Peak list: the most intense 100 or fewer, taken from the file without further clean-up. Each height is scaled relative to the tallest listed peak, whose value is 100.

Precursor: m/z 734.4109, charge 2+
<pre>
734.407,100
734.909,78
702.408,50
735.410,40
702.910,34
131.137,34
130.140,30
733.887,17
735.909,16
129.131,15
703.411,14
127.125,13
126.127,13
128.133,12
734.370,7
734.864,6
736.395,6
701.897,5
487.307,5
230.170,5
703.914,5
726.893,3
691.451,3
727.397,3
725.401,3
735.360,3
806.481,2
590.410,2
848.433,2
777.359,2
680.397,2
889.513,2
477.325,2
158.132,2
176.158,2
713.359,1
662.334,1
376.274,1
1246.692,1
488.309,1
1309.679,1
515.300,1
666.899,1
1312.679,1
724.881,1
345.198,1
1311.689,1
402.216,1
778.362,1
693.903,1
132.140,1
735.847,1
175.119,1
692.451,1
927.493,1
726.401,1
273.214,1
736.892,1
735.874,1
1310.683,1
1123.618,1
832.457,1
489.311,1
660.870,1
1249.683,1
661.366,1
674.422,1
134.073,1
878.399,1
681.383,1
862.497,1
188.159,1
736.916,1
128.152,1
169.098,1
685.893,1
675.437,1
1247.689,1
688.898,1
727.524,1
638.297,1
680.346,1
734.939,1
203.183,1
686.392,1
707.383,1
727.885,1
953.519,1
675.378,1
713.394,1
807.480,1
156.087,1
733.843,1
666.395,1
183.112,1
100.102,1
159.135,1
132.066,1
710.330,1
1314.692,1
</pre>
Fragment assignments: {"376.27": "y1", "477.33": "y2", "590.41": "y3", "691.45": "y4", "806.48": "y5", "953.52": "y6", "1123.62": "y8", "345.20": "b1", "402.22": "b2", "515.30": "b3", "662.33": "b4", "777.36": "b5", "878.40": "b6", "674.42": "y4-NH3", "889.51": "y6-CH4SO", "713.36": "b5-CH4SO", "927.49": "b7-CH4SO", "487.31": "a3", "702.41": "precursor-CH4SO(2+)", "725.40": "precursor-H2O(2+)", "734.41": "precursor(2+)", "230.17": "whole tag", "126.13": "tag reporter", "127.13": "tag reporter", "128.13": "tag reporter", "129.13": "tag reporter", "130.14": "tag reporter", "131.14": "tag reporter", "132.14": "tag reporter+i", "488.31": "a3+i", "489.31": "a3+2i", "692.45": "y4+i", "702.91": "precursor-CH4SO(2+)+i", "703.41": "precursor-CH4SO(2+)+2i", "703.91": "precursor-CH4SO(2+)+3i", "734.91": "precursor(2+)+i", "735.41": "precursor(2+)+2i", "735.91": "precursor(2+)+3i", "778.36": "b5+i", "807.48": "y5+i"}
Candidate: (tmt)-DGIM(ox)DTLTK(tmt) 0.99
Mods: a TMT 6/10/11-plex tag on the N-terminus, oxidation on M4 and a TMT 6/10/11-plex tag on K9 | Elemental formula: C57[13C]8H112N12[15N]2O21S | Calculated mass: 1466.8056 Da | Matched intensity: 85% | Backbone bonds with an ion: 8 of 8 | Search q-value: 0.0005 | Order not fixed by the main ion series: none

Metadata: Sample details: organism: Haematococcus pluvialis; material: extracellular vesicles from culture medium; treatment: high light (350 µmol/m2/s) and sodium acetate (45 mM) stress; extract: exosome protein extraction kit, tryptic peptides; method: TMT labelling, HPLC fractionation, LC-MS/MS. Protein cleavage by trypsin.